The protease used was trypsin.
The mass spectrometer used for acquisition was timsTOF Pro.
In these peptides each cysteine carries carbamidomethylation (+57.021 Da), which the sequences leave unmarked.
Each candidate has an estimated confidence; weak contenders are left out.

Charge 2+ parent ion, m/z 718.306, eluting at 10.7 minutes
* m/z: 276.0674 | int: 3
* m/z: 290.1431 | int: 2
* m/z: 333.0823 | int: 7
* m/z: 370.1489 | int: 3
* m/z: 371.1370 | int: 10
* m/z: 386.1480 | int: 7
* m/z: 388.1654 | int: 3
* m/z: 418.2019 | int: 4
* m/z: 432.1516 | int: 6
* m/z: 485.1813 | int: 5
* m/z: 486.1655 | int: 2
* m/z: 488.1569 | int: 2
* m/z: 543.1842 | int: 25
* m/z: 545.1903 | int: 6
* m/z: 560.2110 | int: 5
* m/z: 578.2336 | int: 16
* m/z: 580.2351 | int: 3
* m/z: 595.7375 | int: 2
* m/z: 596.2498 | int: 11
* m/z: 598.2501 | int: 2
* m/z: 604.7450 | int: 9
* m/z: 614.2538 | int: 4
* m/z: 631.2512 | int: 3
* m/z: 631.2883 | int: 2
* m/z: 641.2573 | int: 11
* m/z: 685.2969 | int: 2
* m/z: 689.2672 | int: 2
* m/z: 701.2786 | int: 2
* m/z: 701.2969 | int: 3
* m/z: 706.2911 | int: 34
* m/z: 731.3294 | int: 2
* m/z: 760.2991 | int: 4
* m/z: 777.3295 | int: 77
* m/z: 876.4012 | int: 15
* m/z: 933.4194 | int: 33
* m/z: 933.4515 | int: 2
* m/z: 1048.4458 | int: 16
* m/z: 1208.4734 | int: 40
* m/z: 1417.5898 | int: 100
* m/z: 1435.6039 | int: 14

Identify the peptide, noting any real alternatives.
QVCDGVAQCQDR, probability 0.99

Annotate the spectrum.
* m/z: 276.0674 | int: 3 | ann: n/a
* m/z: 290.1431 | int: 2 | ann: y2
* m/z: 333.0823 | int: 7 | ann: n/a
* m/z: 370.1489 | int: 3 | ann: b3-H2O
* m/z: 371.1370 | int: 10 | ann: b3-NH3
* m/z: 386.1480 | int: 7 | ann: n/a
* m/z: 388.1654 | int: 3 | ann: b3
* m/z: 418.2019 | int: 4 | ann: y3
* m/z: 432.1516 | int: 6 | ann: int. VCDG
* m/z: 485.1813 | int: 5 | ann: b4-H2O
* m/z: 486.1655 | int: 2 | ann: b4-NH3
* m/z: 488.1569 | int: 2 | ann: n/a
* m/z: 543.1842 | int: 25 | ann: b5-NH3
* m/z: 545.1903 | int: 6 | ann: n/a
* m/z: 560.2110 | int: 5 | ann: b5
* m/z: 578.2336 | int: 16 | ann: y4
* m/z: 580.2351 | int: 3 | ann: n/a
* m/z: 595.7375 | int: 2 | ann: y10-H2O++
* m/z: 596.2498 | int: 11 | ann: n/a
* m/z: 598.2501 | int: 2 | ann: n/a
* m/z: 604.7450 | int: 9 | ann: y10++
* m/z: 614.2538 | int: 4 | ann: n/a
* m/z: 631.2512 | int: 3 | ann: n/a
* m/z: 631.2883 | int: 2 | ann: n/a
* m/z: 641.2573 | int: 11 | ann: n/a
* m/z: 685.2969 | int: 2 | ann: n/a
* m/z: 689.2672 | int: 2 | ann: y5-NH3
* m/z: 701.2786 | int: 2 | ann: n/a
* m/z: 701.2969 | int: 3 | ann: n/a
* m/z: 706.2911 | int: 34 | ann: y5
* m/z: 731.3294 | int: 2 | ann: n/a
* m/z: 760.2991 | int: 4 | ann: y6-NH3
* m/z: 777.3295 | int: 77 | ann: y6
* m/z: 876.4012 | int: 15 | ann: y7
* m/z: 933.4194 | int: 33 | ann: y8
* m/z: 933.4515 | int: 2 | ann: n/a
* m/z: 1048.4458 | int: 16 | ann: y9
* m/z: 1208.4734 | int: 40 | ann: y10
* m/z: 1417.5898 | int: 100 | ann: n/a
* m/z: 1435.6039 | int: 14 | ann: parent

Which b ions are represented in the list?
b3 and b5.

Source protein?
Low-density lipoprotein receptor-related protein 2-like isoform X2 (LOC113072713, A0A6P6MYQ4, Carassius auratus), residues 93 to 104 (other genes whose proteins hold it: 24).